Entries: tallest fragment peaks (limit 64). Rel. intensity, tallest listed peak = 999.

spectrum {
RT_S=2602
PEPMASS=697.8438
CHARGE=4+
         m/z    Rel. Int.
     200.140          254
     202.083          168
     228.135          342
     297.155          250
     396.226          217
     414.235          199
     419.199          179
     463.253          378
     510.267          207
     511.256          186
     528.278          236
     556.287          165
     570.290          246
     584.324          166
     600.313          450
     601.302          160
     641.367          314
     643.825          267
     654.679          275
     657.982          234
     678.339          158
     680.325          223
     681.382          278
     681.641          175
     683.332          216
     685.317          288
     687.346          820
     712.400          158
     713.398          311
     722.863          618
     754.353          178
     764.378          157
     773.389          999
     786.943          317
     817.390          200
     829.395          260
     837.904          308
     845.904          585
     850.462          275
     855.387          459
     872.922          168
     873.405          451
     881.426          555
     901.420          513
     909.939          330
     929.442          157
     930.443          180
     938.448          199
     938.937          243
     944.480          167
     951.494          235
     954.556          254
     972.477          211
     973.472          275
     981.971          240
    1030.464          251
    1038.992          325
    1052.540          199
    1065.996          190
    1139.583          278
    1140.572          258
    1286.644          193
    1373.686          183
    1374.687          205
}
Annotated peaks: 463.25 is y(4) | 600.31 is y(5) +H | 713.40 is y(6) +L | 850.46 is y(7) +H | 951.49 is y(8) +T | 1052.54 is y(9) +T | 1139.58 is y(10) +S | 570.29 is y(10)²⁺ | 1286.64 is y(11) +F | 643.83 is y(11)²⁺ | 1373.69 is y(12) +S | 687.35 is y(12)²⁺ | 722.86 is y(13)²⁺ +A | 773.39 is y(14)²⁺ +T | 837.90 is y(15)²⁺ +E | 881.43 is y(16)²⁺ +S | 938.45 is y(17)²⁺ +N | 981.97 is y(18)²⁺ +S | 1038.99 is y(19)²⁺ +N | 754.35 is y(21)³⁺ +IA | 228.14 is b(3) +VGA | 414.24 is b(5) +SV | 528.28 is b(6) +N | 641.37 is b(7) +I | 712.40 is b(8) +A | 678.34 is y(12)-H2O²⁺ | 764.38 is y(14)-H2O²⁺ | 829.40 is y(15)-NH3²⁺ | 872.92 is y(16)-NH3²⁺ | 929.44 is y(17)-H2O²⁺ | 1030.46 is y(19)-NH3²⁺ | 1066.00 is y(20)-NH3²⁺ | 297.16 is b(4)-H2O | 396.23 is b(5)-H2O | 510.27 is b(6)-H2O | 511.26 is b(6)-NH3 | 200.14 is a(3) | 202.08 is internal NS | 1374.69 is y(12) 13C
Proposed peptide: VGASVNIANSNSETASFSTTHLHSQTK (0.99)
PTMs: none
Molecular formula: C116H186N36O44
Mass error: +1.3 ppm
Bond coverage: 20 of 26
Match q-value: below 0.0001
From protein: Interferon-induced very large GTPase 1 (Gvin1, Q80SU7)
Residues: 407-433
Residues the ladder does not order: V1-A3, S4-V5, S24-K27

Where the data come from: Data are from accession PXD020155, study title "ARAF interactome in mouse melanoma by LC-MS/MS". The biological source of the sample is Mus musculus. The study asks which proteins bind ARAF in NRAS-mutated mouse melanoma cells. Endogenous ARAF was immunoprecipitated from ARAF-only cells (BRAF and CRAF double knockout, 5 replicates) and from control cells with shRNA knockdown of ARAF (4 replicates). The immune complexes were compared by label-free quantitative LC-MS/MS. Sample conditions: strain: NRAS-mutated mouse melanoma cells; material: cultured melanoma cells; medium: HAM F-12 with 10% fetal bovine serum; extract: anti-ARAF immunoprecipitation, on-bead tryptic digest. Protease for the digest: trypsin. Fragment spectra were generated by HCD and measured on Q Exactive HF-X.